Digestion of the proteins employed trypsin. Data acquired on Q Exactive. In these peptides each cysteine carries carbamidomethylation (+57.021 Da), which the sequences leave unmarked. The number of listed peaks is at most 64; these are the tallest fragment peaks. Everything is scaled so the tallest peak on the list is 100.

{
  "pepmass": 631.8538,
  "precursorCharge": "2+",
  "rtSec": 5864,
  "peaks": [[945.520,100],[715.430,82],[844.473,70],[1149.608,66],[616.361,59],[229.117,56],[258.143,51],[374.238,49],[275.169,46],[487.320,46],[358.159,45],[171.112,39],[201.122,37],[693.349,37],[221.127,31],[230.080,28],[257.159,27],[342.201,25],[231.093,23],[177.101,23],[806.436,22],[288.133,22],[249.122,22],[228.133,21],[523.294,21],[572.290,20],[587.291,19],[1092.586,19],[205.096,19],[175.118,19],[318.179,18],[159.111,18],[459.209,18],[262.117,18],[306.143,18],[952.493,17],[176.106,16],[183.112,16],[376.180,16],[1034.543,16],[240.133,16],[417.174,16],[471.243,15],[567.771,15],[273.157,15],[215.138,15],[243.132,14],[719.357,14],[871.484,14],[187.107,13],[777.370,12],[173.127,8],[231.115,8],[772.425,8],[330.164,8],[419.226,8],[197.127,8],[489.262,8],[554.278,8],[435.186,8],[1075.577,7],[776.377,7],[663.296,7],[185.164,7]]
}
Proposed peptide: no confident match
Neutral mass: 1261.693 Da